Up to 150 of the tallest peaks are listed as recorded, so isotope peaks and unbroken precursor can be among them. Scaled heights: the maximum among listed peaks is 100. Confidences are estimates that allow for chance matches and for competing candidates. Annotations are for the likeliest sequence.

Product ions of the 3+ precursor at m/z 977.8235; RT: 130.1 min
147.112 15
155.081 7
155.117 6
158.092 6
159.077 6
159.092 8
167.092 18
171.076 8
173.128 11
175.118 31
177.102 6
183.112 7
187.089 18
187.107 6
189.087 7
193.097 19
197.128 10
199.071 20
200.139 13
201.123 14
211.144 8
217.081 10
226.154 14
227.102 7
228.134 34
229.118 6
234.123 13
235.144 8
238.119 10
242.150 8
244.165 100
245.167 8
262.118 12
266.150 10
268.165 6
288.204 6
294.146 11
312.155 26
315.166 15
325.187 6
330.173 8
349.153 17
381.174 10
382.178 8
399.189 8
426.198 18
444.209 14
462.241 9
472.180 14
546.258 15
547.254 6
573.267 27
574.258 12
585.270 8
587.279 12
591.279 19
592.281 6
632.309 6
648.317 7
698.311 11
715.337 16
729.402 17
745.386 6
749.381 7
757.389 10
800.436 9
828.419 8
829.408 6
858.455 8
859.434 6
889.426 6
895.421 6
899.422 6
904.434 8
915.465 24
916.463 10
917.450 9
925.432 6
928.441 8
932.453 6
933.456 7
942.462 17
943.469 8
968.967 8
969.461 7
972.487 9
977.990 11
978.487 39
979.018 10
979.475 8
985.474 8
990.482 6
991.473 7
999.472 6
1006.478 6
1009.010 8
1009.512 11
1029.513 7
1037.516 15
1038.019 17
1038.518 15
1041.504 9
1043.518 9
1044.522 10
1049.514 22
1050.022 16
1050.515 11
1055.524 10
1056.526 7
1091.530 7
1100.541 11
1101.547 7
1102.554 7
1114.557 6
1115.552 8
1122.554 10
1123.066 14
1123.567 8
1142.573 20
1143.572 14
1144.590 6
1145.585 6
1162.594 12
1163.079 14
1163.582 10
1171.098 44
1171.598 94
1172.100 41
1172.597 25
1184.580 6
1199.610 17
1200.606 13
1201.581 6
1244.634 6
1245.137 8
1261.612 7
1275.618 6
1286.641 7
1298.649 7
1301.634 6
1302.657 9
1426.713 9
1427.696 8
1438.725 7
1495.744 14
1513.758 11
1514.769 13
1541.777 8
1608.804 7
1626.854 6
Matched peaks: y1 +K = 147.112; y2 +P = 244.165; y5 +NND = 587.279; y5++ = 294.146; y6 +Q = 715.337; y7 +I = 828.419; y8 +N = 942.462; y10 +SL = 1142.573; y12 +GV = 1298.649; y14 +GA = 1426.713; y15 +D = 1541.777; y19++ = 1009.010; y20++ +G = 1037.516; y22++ +GL = 1122.554; y23++ +P = 1171.098; y24++ +F = 1244.634; y25++ +N = 1301.634; b2 +ES = 217.081; b3 +L = 330.173; b4 +N = 444.209; b5 +F = 591.279; b9 = 915.465; y2-H2O = 226.154; y6-NH3 = 698.311; y8-NH3 = 925.432; y17-NH3++ = 895.421; y23-NH3++ = 1162.594; b2-H2O = 199.071; b3-H2O = 312.155; b4-H2O = 426.198; b5-H2O = 573.267; b5-NH3 = 574.258; b12-NH3 = 1302.657; b21-H2O++ = 1043.518; b22-NH3++ = 1100.541; a2 = 189.087; int GLG = 228.134; int PGL = 268.165; int SLN = 315.166; int PGLG = 325.187; int QNND = 472.180; y2 iso1 = 245.167; b5 iso1 = 592.281; b9 iso1 = 916.463; y8 iso1 = 943.469; y19++ iso1 = 1009.512; y20++ iso1 = 1038.019; y20++ iso2 = 1038.518; y10 iso1 = 1143.572; y23++ iso1 = 1171.598; y23++ iso2 = 1172.100; y23++ iso3 = 1172.597; y24++ iso1 = 1245.137
Rank 1: ESLNFPGLGPLH[Carbamidomethyl]ADGAGVSLNIQNNDPK (leaning)
Precursor neutral mass: 2930.449 Da

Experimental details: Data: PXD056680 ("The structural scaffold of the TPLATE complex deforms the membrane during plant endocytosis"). The sample derives from Arabidopsis thaliana. The study determines the structure and flexibility of the plant TPLATE endocytic complex by integrative structural approaches including crosslinking mass spectrometry. Digestion of the proteins employed trypsin.